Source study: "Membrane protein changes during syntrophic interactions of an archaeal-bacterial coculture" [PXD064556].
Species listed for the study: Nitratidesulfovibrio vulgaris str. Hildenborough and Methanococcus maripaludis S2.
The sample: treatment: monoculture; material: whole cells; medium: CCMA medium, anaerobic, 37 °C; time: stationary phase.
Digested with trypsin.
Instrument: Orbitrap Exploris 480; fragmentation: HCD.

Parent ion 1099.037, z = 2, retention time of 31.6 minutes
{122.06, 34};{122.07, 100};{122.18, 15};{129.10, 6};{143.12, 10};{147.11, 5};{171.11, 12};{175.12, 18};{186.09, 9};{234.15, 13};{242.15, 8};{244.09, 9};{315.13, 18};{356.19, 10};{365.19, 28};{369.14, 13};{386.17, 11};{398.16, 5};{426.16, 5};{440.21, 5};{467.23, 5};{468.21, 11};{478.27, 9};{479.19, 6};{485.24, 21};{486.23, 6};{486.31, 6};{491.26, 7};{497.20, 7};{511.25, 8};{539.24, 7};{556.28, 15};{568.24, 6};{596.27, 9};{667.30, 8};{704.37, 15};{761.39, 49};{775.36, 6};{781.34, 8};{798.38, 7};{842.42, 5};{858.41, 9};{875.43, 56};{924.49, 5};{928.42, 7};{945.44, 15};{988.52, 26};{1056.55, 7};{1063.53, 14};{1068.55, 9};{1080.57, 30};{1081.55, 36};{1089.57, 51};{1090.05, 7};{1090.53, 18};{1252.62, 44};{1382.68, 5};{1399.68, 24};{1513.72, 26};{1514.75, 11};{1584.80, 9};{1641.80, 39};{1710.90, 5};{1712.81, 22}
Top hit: AVANEAGANFYTINGPEIMSK
Estimated probability: 50%
Next best: AVANEAGANFYTINGPELMSK (50%)
Identified fragments, assuming the first:
m/z 147.11: y1
m/z 234.15: y2
m/z 365.19: y3
m/z 478.27: y4
m/z 704.37: y6
m/z 761.39: y7
m/z 875.43: y8
m/z 988.52: y9
m/z 1089.57: y10
m/z 1252.62: y11
m/z 1399.68: y12
m/z 1513.72: y13
m/z 1584.80: y14
m/z 1641.80: y15
m/z 1712.81: y16
m/z 1063.53: y20^2
m/z 171.11: b2
m/z 242.15: b3
m/z 356.19: b4
m/z 485.24: b5
m/z 556.28: b6
m/z 798.38: b9
m/z 945.44: b10
m/z 129.10: y1-H2O
m/z 858.41: y8-NH3
m/z 1382.68: y12-NH3
m/z 467.23: b5-H2O
m/z 468.21: b5-NH3
m/z 539.24: b6-NH3
m/z 596.27: b7-NH3
m/z 667.30: b8-NH3
m/z 781.34: b9-NH3
m/z 928.42: b10-NH3
m/z 143.12: a2
m/z 1090.05: parent-H2O^2
m/z 1090.53: parent-NH3^2
m/z 186.09: int AN
m/z 244.09: int NE
m/z 315.13: int ANE
m/z 386.17: int ANEA